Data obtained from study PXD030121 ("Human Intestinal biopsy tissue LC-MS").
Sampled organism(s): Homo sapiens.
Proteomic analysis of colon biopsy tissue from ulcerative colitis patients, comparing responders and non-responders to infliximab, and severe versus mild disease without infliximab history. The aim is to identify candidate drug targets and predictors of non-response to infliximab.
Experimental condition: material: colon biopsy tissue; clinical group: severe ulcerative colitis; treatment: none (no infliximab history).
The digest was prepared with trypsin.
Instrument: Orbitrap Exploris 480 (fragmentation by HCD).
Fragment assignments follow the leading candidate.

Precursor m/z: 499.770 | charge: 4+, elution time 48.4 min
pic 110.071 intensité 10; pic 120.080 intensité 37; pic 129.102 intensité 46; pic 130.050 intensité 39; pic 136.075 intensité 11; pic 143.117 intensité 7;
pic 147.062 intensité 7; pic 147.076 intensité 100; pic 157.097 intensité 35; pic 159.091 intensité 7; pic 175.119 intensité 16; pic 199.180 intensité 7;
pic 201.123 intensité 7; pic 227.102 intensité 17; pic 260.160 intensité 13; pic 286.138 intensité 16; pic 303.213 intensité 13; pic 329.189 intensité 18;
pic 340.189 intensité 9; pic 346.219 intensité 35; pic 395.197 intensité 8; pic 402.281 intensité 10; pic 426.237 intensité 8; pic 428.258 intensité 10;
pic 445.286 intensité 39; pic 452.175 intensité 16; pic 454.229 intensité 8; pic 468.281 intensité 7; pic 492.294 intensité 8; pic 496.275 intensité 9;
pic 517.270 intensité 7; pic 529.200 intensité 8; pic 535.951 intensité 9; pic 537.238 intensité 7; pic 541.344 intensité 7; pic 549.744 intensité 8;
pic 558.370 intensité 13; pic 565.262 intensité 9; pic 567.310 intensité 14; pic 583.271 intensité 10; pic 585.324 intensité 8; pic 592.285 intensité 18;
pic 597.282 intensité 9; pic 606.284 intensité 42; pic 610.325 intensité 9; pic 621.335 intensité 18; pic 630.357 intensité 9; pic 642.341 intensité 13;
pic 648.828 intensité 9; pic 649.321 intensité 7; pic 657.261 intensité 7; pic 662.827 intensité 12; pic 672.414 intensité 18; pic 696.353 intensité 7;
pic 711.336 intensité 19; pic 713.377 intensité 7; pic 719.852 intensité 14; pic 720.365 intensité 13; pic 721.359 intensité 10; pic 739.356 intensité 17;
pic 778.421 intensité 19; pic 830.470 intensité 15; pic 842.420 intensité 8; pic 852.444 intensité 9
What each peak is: y1 +R 175.119 | y2 +K[+43.0058] 346.219 | y3 +V 445.286 | y4 +L 558.370 | y5 +N 672.414 | b4 529.200 | b5 +Q 657.261 | b9^2 549.744 | b10^2 +I 606.284 | b11^2 +L 662.827 | b12^2 +N 719.852 | y2-NH3 329.189 | y3-NH3 428.258 | y4-NH3 541.344 | b10-H2O^2 597.282 | b12-NH3^2 711.336 | int(KPEI) 468.281 | int(PEILN) 567.310 | immonium H 110.071 | immonium F 120.080
Top candidate: FDEHQSKPEILNLVK[+43.0058]R
Confidence: fairly high, 90%
Chemical formula: C88H142N26O27 | Bond coverage: 9 of 15 | Source protein: Collagen alpha-3(VI) chain (COL6A3, P12111) | Location: 890-905 | Taxon: Homo sapiens | Precursor neutral mass: 1995.051 Da